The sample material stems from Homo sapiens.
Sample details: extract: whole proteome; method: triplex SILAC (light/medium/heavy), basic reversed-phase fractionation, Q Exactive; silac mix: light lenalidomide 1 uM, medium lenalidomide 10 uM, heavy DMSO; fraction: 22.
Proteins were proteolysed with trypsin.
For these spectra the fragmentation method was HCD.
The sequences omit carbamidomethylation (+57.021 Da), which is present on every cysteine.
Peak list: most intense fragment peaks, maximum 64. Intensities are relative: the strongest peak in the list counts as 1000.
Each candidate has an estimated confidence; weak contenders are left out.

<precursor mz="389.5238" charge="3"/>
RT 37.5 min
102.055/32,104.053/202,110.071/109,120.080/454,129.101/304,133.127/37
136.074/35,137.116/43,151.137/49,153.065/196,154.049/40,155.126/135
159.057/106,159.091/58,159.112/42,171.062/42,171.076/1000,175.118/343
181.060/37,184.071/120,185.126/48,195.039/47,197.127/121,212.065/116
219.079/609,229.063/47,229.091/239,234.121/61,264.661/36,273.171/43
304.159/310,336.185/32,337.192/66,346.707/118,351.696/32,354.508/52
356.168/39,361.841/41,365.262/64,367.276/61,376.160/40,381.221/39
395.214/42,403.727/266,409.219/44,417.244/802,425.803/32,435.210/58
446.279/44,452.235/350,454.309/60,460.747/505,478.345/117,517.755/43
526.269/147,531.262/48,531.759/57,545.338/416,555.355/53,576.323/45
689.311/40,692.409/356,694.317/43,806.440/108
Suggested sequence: DMNNFKLER [99%]
PTMs: none; Calculated mass: 1165.5550 Da; Error: -4.6 ppm; Explained intensity: 59%; Bond coverage: 8 of 8; Observed mass: 1165.550 Da; Stretches of unproven order: none
Ion assignments: 175.118 y1, 304.159 y2, 417.244 y3, 545.338 y4, 273.171 y4++, 692.409 y5, 346.707 y5++, 806.440 y6, 403.727 y6++, 460.747 y7++, 526.269 y8++, 264.661 y4-NH3++, 395.214 y6-NH3++, 452.235 y7-NH3++, 517.755 y8-NH3++, 229.063 b2-H2O, 219.079 a2, 229.091 int NN, 376.160 int NNF, 102.055 imm. E, 104.053 imm. M, 120.080 imm. F